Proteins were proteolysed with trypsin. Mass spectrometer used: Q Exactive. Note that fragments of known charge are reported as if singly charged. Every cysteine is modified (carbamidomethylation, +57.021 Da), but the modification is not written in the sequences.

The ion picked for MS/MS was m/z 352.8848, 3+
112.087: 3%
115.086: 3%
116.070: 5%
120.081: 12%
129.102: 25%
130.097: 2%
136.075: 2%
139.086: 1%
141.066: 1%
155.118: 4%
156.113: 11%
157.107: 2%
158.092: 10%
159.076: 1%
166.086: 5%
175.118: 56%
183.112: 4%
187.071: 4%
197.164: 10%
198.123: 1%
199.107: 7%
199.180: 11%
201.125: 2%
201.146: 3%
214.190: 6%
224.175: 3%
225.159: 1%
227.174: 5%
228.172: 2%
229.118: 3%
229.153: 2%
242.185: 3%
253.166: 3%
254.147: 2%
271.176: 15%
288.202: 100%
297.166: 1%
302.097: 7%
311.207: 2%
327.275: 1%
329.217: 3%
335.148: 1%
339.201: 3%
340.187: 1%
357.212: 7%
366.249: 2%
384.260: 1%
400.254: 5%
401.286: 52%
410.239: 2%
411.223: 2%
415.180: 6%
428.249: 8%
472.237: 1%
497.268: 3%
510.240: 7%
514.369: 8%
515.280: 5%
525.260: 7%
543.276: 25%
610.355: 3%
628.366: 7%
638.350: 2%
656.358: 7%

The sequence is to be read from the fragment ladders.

A precursor at m/z 352.8848 with charge 3+ means a neutral mass of 1055.633 Da.

y-ion series, C-terminus onward, starting at 19.018 (water plus a proton):
y1 175.118: +156.100 = R
y2 288.202: +113.084 = L/I
y3 401.286: +113.084 = L/I
y4 514.369: +113.083 = L/I
The last y ion falls 542.27 short of MH+, which corresponds to a stretch that the mass alone does not identify

b series, N-terminal residue first, counted from a proton (1.007):
b2 242.185: +241.178 = maybe K + L/I; order not shown
b3 357.212: +115.027 = D
b4 428.249: +71.037 = A
b5 543.276: +115.027 = D
b6 656.358: +113.082 = L/I
From the final b ion to the full peptide (MH+, water subtracted): 382.27 = a stretch that the mass alone does not identify

From these steps alone: (241.178 Da)DADLLLR. Mass does not tell L from I, so L stands for either.

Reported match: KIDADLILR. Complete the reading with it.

241.178 Da is KI, whose residues add up to 241.179.
Calculated mass 1055.634 Da; observed 1055.633 Da.

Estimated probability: 0.99
Interpreted peaks: 288.202 is y2, 175.118 is y1, 401.286 is y3, 543.276 is b5, 271.176 is y2-NH3, 199.180 is internal LI-CO, 158.092 is y1-NH3, 428.249 is b4, 514.369 is y4, 302.097 is internal DAD, 628.366 is a6, 357.212 is b3, 525.260 is b5-H2O, 656.358 is b6, 415.180 is internal IDAD, 214.190 is a2, 515.280 is a5, 227.174 is internal LI, 400.254 is a4, 187.071 is internal DA, 112.087 is immonium R-NH3, 329.217 is a3, 229.118 is internal ID, 339.201 is b3-H2O, 224.175 is b2-H2O, 201.146 is y3++, 242.185 is b2, 157.107 is y1-H2O, 638.350 is b6-H2O, 410.239 is b4-H2O, 411.223 is b4-NH3, 340.187 is b3-NH3, 384.260 is y3-NH3, 159.076 is internal DA-CO, 225.159 is b2-NH3